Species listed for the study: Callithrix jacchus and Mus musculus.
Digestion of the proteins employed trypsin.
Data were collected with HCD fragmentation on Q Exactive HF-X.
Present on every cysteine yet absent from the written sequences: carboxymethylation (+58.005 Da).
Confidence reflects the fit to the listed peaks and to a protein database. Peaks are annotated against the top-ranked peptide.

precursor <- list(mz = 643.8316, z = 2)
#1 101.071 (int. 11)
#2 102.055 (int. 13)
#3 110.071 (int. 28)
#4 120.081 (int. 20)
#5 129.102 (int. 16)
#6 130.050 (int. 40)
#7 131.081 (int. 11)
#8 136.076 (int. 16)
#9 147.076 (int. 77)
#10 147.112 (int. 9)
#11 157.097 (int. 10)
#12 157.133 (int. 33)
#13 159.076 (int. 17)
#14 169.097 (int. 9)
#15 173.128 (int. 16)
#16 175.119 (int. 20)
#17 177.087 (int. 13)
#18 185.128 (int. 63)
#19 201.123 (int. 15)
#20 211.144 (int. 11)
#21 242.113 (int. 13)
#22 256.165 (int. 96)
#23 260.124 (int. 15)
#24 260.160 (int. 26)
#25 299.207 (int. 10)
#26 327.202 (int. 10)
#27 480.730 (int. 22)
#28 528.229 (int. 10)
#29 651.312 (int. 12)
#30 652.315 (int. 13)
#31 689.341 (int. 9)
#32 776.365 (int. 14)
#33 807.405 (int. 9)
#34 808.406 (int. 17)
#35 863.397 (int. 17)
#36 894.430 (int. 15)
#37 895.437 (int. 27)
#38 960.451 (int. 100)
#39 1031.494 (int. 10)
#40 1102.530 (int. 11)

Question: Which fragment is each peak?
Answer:
175.119: y1+
689.341: y6+
776.365: y7+
863.397: y8+
960.451: y9+
480.730: y9++
1031.494: y10+
1102.530: y11+
185.128: b2+
256.165: b3+
327.202: b4+
157.133: a2+
299.207: a4+
169.097: internal AP
242.113: internal GSP

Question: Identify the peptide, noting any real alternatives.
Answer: ALAAPSSSGSPWR (confidence 0.99)

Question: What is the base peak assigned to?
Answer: m/z 960.451 corresponds to y9+, i.e. the last 9 residues (PSSSGSPWR), charge 1+.